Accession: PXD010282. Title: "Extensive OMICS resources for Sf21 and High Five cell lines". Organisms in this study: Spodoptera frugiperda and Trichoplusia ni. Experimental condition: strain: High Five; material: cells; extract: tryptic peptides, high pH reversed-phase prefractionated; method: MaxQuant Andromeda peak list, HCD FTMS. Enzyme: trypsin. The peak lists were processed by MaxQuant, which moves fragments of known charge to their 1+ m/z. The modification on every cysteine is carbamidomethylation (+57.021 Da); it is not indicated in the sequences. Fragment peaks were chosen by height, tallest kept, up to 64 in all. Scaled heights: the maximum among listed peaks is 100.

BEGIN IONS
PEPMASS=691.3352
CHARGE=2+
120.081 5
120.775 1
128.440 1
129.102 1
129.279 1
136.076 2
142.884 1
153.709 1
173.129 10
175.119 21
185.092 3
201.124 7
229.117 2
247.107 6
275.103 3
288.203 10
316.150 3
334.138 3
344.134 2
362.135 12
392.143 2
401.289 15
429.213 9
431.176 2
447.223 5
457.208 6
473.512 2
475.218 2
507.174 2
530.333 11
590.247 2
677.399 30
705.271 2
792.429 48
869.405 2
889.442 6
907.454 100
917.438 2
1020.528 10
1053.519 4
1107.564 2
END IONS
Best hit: (pyro)-QYSLDDFELIR
Confidence: 0.99
Modifications: cyclisation to pyroglutamate on the N-terminus
Calculated monoisotopic mass: 1380.6561 Da
Error: -0.2 ppm
Matched intensity: 92%
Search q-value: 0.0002
Precursor neutral mass: 1380.656 Da
Order not fixed by the main ion series: Q1-Y2
Fragment matches: imm. F at 120.08; imm. Y at 136.08; internal-SL-28 at 173.13; y1 at 175.12; internal-SL at 201.12; internal-LD at 229.12; a2 at 247.11; b2 at 275.10; y2 at 288.20; internal-SLD at 316.15; a3 at 334.14; b3 at 362.14; internal-DFE at 392.14; y3 at 401.29; internal-SLDD at 431.18; a4 at 447.22; b4-18 at 457.21; b4 at 475.22; internal-DDFE at 507.17; y4 at 530.33; b5 at 590.25; y5 at 677.40; b6 at 705.27; y6 at 792.43; y7-18 at 889.44; y7 at 907.45; y8 at 1020.53; y9 at 1107.56